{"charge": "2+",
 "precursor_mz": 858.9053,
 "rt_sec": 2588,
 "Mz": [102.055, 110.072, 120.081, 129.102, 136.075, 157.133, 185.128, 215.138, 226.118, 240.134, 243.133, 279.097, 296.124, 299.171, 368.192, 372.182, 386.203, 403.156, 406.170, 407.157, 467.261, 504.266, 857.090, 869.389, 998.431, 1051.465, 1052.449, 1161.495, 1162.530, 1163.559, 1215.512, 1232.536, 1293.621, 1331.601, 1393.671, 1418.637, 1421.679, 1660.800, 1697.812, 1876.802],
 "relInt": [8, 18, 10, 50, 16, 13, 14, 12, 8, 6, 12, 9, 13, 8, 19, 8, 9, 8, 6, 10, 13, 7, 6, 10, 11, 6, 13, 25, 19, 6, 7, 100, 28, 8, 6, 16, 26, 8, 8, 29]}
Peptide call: ALNSVAYERSAMQNY
Confidence: confident, 99%
Alternatives: none
Modified residues: none | Formula: C73H113N21O25S | Monoisotopic mass: 1715.7937 Da | Matched intensity: 61% | Backbone bonds with an ion: 9 of 14 | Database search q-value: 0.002 | Species: Homo sapiens
Assignments:
y2+	296.124
y7+	869.389
y8+	998.431
y9+	1161.495
y10+	1232.536
y11+	1331.601
y12+	1418.637
b2+	185.128
b3+	299.171
b4+	386.203
b12+	1293.621
b13+	1421.679
y2-NH3+	279.097
y3-H2O+	406.170
y3-NH3+	407.157
y10-NH3+	1215.512
b4-H2O+	368.192
b5-H2O+	467.261
a2+	157.133
imm(E)	102.055
imm(Y)	136.075

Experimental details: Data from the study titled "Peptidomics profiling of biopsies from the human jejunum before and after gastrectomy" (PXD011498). Species: Homo sapiens. The sample: material: jejunum biopsy tissue; extract: peptides, guanidine HCl homogenate, acetonitrile precipitation, HLB solid phase extraction, reduced and alkylated. There was no protease digestion in this experiment. These spectra were measured on Q Exactive.